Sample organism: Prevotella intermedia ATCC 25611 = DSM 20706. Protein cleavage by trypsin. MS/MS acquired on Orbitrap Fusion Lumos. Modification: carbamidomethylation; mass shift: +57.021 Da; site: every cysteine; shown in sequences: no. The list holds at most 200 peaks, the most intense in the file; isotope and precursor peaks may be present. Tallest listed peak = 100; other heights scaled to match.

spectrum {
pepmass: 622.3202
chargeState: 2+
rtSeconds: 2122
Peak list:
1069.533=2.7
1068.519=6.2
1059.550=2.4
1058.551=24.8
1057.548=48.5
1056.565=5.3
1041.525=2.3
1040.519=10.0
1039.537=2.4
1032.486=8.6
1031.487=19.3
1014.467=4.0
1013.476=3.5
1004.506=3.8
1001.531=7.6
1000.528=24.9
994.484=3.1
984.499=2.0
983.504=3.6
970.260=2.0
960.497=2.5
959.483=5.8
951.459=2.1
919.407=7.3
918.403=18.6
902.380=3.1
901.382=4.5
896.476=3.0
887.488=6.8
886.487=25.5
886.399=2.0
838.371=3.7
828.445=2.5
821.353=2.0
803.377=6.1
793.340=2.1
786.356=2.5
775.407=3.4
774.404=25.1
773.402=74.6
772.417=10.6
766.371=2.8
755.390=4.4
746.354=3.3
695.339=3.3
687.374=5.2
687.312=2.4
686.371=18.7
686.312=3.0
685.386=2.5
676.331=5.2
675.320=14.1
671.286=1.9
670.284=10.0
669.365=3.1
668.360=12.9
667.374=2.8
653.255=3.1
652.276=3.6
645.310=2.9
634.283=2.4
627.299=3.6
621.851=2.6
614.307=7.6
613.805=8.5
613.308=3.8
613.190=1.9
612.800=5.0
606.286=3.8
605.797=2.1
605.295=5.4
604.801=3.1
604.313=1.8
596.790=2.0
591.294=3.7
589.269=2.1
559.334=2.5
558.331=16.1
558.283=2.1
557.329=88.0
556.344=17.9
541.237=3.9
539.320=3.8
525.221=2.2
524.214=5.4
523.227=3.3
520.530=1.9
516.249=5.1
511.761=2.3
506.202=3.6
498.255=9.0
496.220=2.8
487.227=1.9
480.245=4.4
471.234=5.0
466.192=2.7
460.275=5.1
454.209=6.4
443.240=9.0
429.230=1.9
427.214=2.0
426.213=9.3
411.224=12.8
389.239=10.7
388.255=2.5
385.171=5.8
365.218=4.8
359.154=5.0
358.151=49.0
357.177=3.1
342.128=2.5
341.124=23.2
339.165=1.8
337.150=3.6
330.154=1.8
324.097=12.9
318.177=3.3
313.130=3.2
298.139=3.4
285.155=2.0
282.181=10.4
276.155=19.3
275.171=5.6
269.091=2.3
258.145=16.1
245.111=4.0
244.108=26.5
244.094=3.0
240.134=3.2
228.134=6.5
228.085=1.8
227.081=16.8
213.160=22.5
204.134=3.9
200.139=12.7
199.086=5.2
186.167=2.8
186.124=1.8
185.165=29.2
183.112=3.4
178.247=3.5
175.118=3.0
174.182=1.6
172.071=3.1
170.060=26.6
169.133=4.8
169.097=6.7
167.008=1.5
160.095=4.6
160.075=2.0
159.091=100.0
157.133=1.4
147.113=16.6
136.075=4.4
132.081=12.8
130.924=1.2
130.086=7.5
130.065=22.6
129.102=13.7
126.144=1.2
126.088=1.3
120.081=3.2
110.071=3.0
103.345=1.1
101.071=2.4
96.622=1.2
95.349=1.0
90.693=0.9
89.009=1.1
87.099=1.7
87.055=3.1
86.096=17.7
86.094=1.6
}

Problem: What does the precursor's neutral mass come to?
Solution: 1242.626 Da, obtained as 2 × (m/z − 1.00728).

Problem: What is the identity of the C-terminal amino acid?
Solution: Lysine, i.e. K.

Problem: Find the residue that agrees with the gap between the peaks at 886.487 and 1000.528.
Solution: Spacing 114.041 -> asparagine (N), residue mass 114.043.

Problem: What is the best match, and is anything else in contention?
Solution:
  WGNLSEPAIQ(deam)K: 0.98

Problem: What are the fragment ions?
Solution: 86.096 = imm L/I, 87.055 = imm N, 87.099 = imm L/I isotope, 129.102 = y1-H2O, 130.086 = y1-NH3, 147.113 = y1, 159.091 = imm W, 160.095 = imm W isotope, 169.097 = int. PA, 172.071 = int. GN, 200.139 = int. NL-CO, 228.134 = int. NL, 244.108 = b2, 245.111 = b2 isotope, 258.145 = y2-H2O, 276.155 = y2, 282.181 = int. PAI, 285.155 = int. GNL, 298.139 = int. EPA, 330.154 = a3, 341.124 = b3-NH3, 342.128 = b3-NH3 isotope, 358.151 = b3, 359.154 = b3 isotope, 385.171 = int. SEPA, 389.239 = y3, 411.224 = int. EPAI, 443.240 = a4, 454.209 = b4-NH3, 460.275 = y4, 471.234 = b4, 541.237 = b5-NH3, 557.329 = y5, 558.331 = y5 isotope, 559.334 = y5 2nd isotope, 613.805 = precursor-NH3++, 614.307 = precursor-NH3++ isotope, 668.360 = y6-H2O, 669.365 = y6-H2O isotope, 670.284 = b6-NH3, 671.286 = b6-NH3 isotope, 686.371 = y6, 687.374 = y6 isotope, 755.390 = y7-H2O, 773.402 = y7, 774.404 = y7 isotope, 775.407 = y7 2nd isotope, 838.371 = b8-NH3, 886.487 = y8, 887.488 = y8 isotope, 951.459 = b9-NH3, 983.504 = y9-NH3, 984.499 = y9-NH3 isotope, 1000.528 = y9, 1001.531 = y9 isotope, 1039.537 = y10-H2O, 1040.519 = y10-NH3, 1041.525 = y10-NH3 isotope, 1057.548 = y10, 1058.551 = y10 isotope, 1059.550 = y10 2nd isotope

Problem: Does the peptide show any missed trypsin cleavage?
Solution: No missed cleavages.

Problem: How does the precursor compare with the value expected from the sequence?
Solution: m/z (calc) = 622.3195; error = +1.1 ppm.